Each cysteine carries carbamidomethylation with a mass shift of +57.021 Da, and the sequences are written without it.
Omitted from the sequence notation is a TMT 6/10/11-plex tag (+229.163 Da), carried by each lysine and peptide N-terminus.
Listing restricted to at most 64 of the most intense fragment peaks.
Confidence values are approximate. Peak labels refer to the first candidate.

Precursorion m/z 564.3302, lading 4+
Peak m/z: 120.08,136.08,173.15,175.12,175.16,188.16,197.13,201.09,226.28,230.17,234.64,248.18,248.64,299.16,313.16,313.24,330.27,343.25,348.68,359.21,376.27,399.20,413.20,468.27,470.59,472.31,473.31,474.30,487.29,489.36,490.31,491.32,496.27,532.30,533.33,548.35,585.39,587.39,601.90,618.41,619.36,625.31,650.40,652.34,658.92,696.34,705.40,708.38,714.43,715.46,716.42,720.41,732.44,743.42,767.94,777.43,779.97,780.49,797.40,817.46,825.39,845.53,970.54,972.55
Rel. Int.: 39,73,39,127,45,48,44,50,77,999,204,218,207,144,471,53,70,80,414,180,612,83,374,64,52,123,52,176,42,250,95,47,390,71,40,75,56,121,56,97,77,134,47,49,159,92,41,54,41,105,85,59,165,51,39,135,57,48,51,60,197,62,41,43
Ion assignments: 376.27 y1 +K; 489.36 y2 +L; 618.41 y3 +E; 732.44 y4 +N; 845.53 y5 +L; 601.90 y6^2 +K; 658.92 y7^2 +N; 715.46 y8^2 +I; 779.97 y9^2 +E; 359.21 b1 +E; 496.27 b2 +H; 248.64 b2^2; 625.31 b3 +E; 313.16 b3^2; 696.34 b4 +A; 348.68 b4^2; 825.39 b5 +E; 413.20 b5^2; 470.59 b8^3 +INK; 714.43 y4-18; 650.40 y7-17^2; 468.27 a2; 797.40 a5; 201.09 EA internal; 585.39 INK internal; 230.17 cleaved tag
Best hit: EHEAEINKLNELK
Confidence: 0.99
Theoretical neutral mass: 2253.2937 Da; Bonds covered: 12 of 12; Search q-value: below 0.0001; Observed mass: 2253.292 Da; Order taken from the database: none

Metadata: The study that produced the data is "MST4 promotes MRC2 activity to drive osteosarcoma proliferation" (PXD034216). The sample was sourced from Homo sapiens. Conditions of this sample: strain: SaOS-2; material: osteosarcoma cells; tmt mix: MST4 overexpression and empty vector control, three replicates each. For digestion, trypsin was used. Acquired on Orbitrap Fusion with HCD.